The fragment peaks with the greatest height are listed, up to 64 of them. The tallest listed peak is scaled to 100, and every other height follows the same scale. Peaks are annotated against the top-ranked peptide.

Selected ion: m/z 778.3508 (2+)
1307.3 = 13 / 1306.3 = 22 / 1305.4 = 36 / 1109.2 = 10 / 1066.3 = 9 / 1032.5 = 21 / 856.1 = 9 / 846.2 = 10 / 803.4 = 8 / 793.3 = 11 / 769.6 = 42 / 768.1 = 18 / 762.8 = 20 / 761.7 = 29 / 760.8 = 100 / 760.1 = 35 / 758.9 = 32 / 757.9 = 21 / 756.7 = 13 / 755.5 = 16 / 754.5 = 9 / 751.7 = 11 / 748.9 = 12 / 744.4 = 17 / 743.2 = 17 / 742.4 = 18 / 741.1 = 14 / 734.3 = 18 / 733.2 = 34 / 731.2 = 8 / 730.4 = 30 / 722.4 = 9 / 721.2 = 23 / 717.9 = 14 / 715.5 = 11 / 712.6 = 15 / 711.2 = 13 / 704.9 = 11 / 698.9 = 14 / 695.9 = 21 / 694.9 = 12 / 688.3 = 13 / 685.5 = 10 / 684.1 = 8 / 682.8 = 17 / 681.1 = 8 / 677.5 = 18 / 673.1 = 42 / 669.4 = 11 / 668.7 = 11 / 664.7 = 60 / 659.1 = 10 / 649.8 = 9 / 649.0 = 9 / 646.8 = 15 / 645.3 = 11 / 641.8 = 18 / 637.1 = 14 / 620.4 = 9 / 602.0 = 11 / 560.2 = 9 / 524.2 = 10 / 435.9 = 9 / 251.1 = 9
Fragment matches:
- 688.3: y6
- 803.4: y7 +D
- 1032.5: y10 +GGD
- 1305.4: y13 +GTD
- 251.1: b2 +HL
- 524.2: b5 +GTD
- 620.4: b12^2 or b7-H2O
- 769.6: precursor-H2O^2
- 1306.3: y13 iso1
Interpretation: HLGTDGGDDELEAAR, probability 90%
Modifications: none
Elemental formula: C62H98N20O27
Calculated monoisotopic mass: 1554.6910 Da
Precursor mass error: -2.6 ppm
Explained intensity: 15%
Backbone bonds with an ion: 4 of 14
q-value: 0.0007
Protein match: c-Myc-binding protein (PIBRA_LOCUS10283, A0A9P0TSI7)
Location: 51-65
Observed mass: 1554.687 Da
Order taken from the database: H1-L2, G3-D5, G6-D8, E10-R15

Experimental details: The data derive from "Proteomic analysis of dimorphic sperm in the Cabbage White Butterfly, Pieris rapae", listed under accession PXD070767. Taxonomy: Pieris rapae rapae. The sample: health: wild-caught adult male. Proteins were digested with trypsin. Tandem mass spectra were obtained on Orbitrap Fusion Lumos by means of CID fragmentation. Fragments were measured at unit resolution, so match them within 0.5 m/z.